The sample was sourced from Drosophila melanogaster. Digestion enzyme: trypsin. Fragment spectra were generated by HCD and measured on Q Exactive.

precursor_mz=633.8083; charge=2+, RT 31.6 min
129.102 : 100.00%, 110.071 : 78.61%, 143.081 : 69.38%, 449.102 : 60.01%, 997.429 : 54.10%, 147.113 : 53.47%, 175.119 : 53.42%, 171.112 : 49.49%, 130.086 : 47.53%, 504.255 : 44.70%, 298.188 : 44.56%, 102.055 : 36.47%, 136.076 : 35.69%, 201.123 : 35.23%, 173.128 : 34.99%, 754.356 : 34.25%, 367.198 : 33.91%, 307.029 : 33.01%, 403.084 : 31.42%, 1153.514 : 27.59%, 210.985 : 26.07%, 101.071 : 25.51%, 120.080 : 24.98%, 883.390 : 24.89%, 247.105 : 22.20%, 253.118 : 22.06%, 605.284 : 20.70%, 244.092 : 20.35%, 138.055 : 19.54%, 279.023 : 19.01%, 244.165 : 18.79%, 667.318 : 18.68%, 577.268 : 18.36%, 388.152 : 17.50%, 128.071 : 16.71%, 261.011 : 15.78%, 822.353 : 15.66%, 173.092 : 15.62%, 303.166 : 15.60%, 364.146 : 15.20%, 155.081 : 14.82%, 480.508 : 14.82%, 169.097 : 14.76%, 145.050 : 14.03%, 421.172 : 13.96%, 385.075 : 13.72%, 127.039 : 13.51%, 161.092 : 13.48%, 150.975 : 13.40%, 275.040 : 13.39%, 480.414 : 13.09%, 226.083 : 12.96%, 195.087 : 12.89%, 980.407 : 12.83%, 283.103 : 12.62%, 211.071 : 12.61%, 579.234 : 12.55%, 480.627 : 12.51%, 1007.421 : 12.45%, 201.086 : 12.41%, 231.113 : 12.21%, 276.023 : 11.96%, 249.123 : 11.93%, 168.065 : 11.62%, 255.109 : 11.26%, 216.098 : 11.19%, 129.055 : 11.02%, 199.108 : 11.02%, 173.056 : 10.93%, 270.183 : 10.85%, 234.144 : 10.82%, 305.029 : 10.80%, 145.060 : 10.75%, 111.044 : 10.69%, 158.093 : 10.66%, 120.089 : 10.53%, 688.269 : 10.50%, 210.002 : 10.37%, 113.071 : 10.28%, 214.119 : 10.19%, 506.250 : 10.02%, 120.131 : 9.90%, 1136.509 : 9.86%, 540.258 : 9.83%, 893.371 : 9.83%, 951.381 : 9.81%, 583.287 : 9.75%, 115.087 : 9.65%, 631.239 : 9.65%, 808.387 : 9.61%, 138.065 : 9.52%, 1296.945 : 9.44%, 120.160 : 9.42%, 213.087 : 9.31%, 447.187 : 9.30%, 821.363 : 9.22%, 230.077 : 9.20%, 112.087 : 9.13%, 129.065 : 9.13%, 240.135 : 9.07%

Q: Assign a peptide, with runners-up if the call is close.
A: IGVNESYHGYK [99%]

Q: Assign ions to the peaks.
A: E immonium 102.055 | H immonium 110.071 | y1-H2O 129.102 | y1-NH3 130.086 | Y immonium 136.076 | y1 147.113 | b2 171.112 | b3 270.183 | y3 367.198 | y4 504.255 | y10²⁺ 577.268 | y5 667.318 | y6 754.356 | y7 883.390 | y8-NH3 980.407 | y8 997.429 | y10-NH3 1136.509 | y10 1153.514

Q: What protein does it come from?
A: LD40504p (PQBP1, Q9VBY6), residues 75 to 85.

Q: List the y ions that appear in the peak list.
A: y1, y3, y4, y5, y6, y7, y8 and y10.

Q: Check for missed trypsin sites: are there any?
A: None present.

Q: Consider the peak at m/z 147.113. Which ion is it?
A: For m/z 147.113, the assignment is y1: the last residue (K), charge 1+.